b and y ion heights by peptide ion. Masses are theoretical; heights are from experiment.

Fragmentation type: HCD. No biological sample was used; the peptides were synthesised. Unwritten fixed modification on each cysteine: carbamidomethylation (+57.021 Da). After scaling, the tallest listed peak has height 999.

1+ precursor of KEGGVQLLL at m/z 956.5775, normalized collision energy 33
258.145|110 b2
315.166|160 b3
372.188|50 b4
471.256|460 b5
486.329|70 y4
599.315|509 b6
712.399|999 b7
825.483|899 b8

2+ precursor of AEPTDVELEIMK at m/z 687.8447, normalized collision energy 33
147.113|170 y1
201.087|250 b2
278.153|210 y2
391.237|170 y3
520.280|140 y4
587.805|999 y10^2
633.364|200 y5
762.407|310 y6
861.475|250 y7
976.502|629 y8
1077.550|619 y9
1174.602|380 y10

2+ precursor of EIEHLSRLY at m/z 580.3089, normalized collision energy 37
182.081|170 y1
243.134|150 b2
295.165|40 y2
394.724|519 y6^2
433.230|80 b7^2
451.266|80 y3
459.246|60 y7^2
489.772|80 b8^2
509.235|60 b4
515.788|40 y8^2
538.298|709 y4
622.320|20 b5
651.382|999 y5
788.441|539 y6
917.484|450 y7
1030.568|20 y8

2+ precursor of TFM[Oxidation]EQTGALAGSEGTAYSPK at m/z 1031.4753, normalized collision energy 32
147.113|60 y1
244.166|519 y2
249.123|120 b2
331.198|490 y3
396.159|240 b3
494.261|220 y4
525.201|200 b4
565.298|200 y5
653.260|100 b5
666.346|90 y6
723.367|350 y7
754.308|70 b6
852.410|220 y8
882.366|120 b8
939.442|250 y9
996.463|999 y10
1067.500|959 y11
1180.584|689 y12
1251.622|280 y13
1308.643|879 y14
1409.691|639 y15
1537.749|170 y16
1666.792|150 y17